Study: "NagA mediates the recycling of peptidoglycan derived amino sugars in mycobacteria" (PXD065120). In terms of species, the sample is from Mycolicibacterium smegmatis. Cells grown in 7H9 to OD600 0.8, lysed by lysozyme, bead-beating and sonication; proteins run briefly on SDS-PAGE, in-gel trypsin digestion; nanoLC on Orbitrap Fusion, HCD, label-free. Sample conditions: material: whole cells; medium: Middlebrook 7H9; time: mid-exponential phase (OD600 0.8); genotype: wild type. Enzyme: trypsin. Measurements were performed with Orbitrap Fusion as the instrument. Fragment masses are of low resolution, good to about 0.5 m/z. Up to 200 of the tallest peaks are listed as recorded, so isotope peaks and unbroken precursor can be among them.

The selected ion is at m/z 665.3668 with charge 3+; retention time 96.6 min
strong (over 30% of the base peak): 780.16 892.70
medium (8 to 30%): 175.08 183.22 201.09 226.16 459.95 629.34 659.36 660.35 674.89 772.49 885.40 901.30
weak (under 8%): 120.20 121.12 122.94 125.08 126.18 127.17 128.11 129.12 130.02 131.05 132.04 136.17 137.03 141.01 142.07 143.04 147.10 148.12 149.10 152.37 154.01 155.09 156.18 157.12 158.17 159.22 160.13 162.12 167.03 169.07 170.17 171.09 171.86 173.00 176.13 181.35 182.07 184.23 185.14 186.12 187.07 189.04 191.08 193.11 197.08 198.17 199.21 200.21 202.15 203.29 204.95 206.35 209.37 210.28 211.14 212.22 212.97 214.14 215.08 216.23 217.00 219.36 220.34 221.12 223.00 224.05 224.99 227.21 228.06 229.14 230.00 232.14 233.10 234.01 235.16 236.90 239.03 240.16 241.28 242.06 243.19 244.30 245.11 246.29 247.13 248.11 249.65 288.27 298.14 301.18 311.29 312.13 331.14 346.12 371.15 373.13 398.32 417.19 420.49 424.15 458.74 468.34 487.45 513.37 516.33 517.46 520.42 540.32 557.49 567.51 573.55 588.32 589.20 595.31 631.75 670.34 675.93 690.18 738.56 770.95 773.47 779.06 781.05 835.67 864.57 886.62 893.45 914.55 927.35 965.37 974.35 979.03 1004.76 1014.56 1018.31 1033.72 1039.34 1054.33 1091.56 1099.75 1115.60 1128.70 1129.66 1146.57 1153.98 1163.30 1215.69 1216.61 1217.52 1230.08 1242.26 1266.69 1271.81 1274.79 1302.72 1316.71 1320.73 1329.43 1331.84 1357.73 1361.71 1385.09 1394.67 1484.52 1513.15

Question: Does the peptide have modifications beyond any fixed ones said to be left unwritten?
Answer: No reportable modification.

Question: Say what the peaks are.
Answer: 175.08 y1 +R, 371.15 y3 +PV, 468.34 y4 +P, 459.95 y7++ +FFR, 674.89 y11++, 780.16 y13++ +PI, 892.70 y15++ +PQ, 211.14 b2 +PL, 157.12 y1-H2O, 516.33 b5-NH3, 629.34 b6-NH3, 183.22 a2, 901.30 b16-H2O++ or y7-NH3, 659.36 parent-H2O+++, 120.20 immonium F

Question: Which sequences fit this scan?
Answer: PLPQPISVEDFFRPPVR (prob. 99%)

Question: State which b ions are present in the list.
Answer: b2.

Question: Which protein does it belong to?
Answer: Peptidase (MSMEG_5523, A0R3M2), residues 2 to 18.

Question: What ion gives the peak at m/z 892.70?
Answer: The identity of the m/z 892.70 peak is y15++: the last 15 residues (PQPISVEDFFRPPVR), charge 2+.

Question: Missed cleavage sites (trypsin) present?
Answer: None present.